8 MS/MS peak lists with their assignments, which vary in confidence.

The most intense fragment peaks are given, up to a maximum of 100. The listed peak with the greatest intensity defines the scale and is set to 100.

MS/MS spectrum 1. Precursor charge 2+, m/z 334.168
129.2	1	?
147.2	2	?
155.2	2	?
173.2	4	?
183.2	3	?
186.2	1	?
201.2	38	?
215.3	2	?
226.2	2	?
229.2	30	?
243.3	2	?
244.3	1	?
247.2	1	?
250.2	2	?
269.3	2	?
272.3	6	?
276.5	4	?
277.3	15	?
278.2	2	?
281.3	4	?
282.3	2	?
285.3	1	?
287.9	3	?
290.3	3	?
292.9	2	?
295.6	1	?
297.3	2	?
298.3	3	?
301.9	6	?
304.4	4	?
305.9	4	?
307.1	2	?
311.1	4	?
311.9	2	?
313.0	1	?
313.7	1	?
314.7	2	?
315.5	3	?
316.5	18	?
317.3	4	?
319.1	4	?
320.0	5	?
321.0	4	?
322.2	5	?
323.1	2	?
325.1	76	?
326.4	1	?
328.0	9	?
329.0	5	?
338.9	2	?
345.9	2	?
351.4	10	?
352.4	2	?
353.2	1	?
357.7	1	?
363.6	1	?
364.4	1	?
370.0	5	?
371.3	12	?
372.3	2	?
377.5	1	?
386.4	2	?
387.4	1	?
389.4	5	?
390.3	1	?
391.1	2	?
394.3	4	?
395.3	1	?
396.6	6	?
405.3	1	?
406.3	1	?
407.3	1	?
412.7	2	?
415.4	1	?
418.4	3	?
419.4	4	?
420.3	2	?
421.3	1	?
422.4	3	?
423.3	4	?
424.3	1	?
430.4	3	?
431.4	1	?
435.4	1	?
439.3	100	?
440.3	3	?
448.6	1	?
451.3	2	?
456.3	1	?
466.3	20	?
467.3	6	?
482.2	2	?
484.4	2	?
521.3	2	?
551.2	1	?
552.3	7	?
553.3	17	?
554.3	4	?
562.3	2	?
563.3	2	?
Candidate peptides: no confident match
Neutral mass: 666.321 Da

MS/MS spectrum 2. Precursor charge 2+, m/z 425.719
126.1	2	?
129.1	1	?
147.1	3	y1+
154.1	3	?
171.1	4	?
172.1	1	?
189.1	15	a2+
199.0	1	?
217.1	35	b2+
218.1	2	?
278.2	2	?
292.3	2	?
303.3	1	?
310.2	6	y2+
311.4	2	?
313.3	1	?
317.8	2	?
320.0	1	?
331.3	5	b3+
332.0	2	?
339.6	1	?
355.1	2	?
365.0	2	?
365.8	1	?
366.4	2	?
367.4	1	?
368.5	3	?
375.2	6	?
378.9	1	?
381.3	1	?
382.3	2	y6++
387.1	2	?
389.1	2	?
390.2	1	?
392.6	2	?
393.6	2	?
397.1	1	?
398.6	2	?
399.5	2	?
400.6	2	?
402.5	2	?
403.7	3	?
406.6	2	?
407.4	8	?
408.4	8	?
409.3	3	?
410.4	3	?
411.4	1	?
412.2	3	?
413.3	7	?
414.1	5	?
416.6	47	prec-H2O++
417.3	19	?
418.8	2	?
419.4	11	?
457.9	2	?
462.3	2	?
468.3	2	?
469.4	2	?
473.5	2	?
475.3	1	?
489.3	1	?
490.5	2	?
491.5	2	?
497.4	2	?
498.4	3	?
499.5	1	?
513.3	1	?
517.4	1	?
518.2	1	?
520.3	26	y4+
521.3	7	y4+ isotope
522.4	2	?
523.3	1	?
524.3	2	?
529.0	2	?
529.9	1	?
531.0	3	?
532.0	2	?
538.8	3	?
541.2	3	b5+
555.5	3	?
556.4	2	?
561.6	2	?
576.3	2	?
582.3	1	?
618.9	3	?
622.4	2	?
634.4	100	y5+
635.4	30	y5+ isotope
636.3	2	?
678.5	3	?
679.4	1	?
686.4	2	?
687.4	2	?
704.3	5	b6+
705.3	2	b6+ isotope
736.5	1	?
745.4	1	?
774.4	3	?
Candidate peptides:
* SENPIYK	likely
Neutral mass: 849.423 Da

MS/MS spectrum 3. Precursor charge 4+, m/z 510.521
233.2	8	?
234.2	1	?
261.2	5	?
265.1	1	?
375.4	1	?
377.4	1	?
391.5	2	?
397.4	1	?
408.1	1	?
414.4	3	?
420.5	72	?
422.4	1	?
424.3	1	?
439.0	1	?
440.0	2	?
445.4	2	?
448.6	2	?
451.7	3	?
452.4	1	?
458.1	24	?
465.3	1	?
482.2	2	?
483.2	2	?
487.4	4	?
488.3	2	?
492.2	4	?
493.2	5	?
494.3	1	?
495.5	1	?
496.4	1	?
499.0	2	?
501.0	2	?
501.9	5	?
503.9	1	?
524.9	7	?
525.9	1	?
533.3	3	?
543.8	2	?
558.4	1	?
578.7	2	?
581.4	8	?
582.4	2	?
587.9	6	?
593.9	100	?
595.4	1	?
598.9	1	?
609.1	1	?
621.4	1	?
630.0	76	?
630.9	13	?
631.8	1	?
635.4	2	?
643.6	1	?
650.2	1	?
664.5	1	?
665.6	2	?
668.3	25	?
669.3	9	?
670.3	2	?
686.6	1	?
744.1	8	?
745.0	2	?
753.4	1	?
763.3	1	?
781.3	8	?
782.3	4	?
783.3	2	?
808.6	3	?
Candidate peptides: no confident match
Neutral mass: 2038.055 Da

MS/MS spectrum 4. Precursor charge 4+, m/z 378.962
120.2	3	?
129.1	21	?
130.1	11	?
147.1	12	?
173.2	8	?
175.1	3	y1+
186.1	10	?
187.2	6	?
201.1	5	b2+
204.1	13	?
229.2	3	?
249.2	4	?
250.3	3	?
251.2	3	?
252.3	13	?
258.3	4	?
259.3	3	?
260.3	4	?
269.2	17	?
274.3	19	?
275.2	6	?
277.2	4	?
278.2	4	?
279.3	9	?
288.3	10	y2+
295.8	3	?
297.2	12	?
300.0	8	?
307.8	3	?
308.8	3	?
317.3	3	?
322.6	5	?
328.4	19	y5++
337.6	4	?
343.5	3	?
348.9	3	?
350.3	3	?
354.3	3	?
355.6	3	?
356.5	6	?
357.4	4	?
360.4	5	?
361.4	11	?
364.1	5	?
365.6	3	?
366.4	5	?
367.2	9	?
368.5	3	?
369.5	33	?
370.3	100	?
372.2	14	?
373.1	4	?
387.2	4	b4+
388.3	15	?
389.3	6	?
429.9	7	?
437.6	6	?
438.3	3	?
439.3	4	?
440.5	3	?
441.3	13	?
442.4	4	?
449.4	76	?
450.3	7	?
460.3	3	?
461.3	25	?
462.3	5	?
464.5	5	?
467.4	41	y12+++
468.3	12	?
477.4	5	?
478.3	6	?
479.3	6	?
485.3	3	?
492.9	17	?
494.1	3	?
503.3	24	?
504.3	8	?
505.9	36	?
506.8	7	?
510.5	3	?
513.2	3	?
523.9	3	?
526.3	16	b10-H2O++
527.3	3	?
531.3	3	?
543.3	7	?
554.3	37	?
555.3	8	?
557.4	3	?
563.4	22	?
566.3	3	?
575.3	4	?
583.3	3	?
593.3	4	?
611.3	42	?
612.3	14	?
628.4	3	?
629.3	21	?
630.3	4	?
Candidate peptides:
* ISGELPNFPNRIR	likely
Neutral mass: 1511.819 Da

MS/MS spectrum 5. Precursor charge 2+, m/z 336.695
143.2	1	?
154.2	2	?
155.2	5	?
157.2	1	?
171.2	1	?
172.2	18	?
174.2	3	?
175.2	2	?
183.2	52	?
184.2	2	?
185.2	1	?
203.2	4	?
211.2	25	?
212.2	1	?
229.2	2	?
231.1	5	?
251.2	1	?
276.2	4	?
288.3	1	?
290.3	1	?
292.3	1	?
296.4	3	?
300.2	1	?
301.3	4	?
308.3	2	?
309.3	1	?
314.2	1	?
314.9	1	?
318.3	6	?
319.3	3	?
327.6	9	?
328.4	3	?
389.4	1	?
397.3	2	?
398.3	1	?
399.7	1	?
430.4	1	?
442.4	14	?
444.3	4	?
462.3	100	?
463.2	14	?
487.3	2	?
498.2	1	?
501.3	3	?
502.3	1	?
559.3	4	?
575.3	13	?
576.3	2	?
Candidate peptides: no peptide assigned
Neutral mass: 671.375 Da

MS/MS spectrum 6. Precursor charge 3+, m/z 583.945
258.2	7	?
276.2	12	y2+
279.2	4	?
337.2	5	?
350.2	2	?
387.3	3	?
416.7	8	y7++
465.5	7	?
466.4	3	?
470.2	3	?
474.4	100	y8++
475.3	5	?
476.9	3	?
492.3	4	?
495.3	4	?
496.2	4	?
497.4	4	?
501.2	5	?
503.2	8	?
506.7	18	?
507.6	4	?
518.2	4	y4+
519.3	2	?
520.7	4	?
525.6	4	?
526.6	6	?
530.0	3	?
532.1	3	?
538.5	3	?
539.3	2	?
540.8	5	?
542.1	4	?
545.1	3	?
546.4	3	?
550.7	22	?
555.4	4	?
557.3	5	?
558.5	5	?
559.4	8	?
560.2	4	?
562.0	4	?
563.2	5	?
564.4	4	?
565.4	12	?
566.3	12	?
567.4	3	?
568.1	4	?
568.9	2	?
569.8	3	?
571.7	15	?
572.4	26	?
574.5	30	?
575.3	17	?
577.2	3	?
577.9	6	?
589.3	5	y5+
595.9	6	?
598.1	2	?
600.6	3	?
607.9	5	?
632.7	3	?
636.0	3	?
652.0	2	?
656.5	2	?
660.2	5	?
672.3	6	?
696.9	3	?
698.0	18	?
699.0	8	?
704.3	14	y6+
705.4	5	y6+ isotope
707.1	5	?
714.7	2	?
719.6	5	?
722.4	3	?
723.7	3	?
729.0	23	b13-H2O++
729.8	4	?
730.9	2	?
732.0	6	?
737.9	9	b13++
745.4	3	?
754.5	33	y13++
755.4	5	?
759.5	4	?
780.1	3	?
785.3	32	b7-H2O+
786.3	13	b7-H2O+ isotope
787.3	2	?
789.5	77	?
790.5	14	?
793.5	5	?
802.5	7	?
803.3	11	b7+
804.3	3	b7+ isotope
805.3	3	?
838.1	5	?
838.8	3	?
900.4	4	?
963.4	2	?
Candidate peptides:
* ELGMEKDDKDAIEEK	confident
Elemental formula: C72H120N18O30S
Monoisotopic mass: 1748.8138 Da
Neutral mass: 1748.813 Da

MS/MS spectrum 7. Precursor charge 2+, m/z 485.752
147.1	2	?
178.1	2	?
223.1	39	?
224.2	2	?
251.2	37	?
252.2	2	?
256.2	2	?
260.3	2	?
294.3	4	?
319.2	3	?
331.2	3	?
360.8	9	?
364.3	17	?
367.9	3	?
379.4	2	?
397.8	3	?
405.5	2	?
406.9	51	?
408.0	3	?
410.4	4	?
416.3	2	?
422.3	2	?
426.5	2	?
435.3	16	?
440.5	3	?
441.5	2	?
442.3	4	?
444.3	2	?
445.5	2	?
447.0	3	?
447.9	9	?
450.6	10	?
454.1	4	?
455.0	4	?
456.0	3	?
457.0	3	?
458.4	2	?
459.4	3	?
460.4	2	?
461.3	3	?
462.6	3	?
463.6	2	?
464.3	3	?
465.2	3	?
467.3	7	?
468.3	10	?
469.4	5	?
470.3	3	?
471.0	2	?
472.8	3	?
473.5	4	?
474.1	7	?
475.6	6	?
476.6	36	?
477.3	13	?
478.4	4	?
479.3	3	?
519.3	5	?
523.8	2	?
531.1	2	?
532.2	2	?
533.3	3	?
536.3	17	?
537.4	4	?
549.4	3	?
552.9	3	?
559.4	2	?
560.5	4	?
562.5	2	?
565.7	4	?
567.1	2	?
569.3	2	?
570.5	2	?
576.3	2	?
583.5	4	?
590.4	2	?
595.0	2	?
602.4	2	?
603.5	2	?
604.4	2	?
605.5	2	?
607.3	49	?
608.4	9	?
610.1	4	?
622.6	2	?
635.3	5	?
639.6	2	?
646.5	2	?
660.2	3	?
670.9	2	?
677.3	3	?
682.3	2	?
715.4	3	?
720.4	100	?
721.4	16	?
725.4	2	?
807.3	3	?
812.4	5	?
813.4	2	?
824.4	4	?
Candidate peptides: no peptide assigned
Neutral mass: 969.489 Da

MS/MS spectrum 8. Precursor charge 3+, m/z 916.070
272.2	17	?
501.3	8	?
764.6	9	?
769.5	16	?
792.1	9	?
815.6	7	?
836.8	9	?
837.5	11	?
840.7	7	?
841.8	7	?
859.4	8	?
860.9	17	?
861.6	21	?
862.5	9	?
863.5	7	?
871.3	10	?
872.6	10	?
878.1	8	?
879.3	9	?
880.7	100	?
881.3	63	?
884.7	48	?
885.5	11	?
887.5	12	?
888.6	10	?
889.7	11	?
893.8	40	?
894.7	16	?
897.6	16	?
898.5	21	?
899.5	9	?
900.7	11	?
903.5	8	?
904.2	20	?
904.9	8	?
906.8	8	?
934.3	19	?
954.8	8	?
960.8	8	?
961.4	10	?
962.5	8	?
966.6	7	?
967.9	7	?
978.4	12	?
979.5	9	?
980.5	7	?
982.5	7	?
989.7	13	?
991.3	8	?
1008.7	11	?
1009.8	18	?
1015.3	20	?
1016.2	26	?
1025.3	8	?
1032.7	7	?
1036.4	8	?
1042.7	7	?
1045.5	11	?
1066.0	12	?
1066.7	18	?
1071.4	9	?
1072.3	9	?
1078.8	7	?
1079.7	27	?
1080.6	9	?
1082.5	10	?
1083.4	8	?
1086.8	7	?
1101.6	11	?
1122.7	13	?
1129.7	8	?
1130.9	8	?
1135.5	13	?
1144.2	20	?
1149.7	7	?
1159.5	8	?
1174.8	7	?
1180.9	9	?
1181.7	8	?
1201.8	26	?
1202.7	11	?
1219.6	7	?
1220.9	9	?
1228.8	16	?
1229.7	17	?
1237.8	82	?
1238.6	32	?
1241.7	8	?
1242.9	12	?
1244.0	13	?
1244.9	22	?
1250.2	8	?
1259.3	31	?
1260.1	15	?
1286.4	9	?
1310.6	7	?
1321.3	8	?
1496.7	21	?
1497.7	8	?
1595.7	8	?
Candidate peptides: no reliable match
Neutral mass: 2745.188 Da

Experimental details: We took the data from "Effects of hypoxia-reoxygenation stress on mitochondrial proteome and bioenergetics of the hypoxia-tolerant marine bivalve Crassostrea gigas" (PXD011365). Sampled organism(s): Magallana gigas. The enzyme used for digestion was trypsin. Low-resolution MS/MS; allow 0.5 m/z on fragment masses.